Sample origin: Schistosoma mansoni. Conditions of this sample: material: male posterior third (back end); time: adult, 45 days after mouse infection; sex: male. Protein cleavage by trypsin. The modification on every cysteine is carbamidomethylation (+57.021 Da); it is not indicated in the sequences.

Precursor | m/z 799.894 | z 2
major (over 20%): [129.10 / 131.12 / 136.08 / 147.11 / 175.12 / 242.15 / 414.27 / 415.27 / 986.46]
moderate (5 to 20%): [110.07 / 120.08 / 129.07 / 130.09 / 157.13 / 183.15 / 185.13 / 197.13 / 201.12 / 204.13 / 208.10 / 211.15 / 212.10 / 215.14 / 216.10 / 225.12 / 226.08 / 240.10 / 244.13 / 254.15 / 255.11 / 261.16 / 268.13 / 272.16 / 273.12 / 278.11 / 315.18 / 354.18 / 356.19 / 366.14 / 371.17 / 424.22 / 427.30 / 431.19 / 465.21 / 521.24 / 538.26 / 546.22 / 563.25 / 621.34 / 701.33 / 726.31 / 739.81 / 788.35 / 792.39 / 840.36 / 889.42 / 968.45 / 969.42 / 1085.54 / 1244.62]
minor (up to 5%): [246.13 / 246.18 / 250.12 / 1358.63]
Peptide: LQNGTVPTSYNYNK
Assignment confidence: near certain
Close rivals: none
Chemical formula: C70H107N19O24; Matched intensity: 56%; Backbone bonds with an ion: 10 of 13; Neutral mass: 1597.773 Da; Residues the ladder does not order: L1-Q2, G4-V6
Assignments: 129.10 [y1-H2O], 130.09 [y1-NH3], 136.08 [imm(Y)], 147.11 [y1], 197.13 [int. VP], 201.12 [int. TV], 225.12 [b2-NH3], 242.15 [b2], 244.13 [y2-NH3], 250.12 [int. YN-CO], 255.11 [int. NGT-H2O], 261.16 [y2], 273.12 [int. NGT], 278.11 [int. YN], 356.19 [b3], 424.22 [y3], 521.24 [y4-NH3], 538.26 [y4], 563.25 [int. PTSYN], 701.33 [y5], 726.31 [int. PTSYNY], 788.35 [y6], 889.42 [y7], 968.45 [y8-H2O], 969.42 [y8-NH3], 986.46 [y8]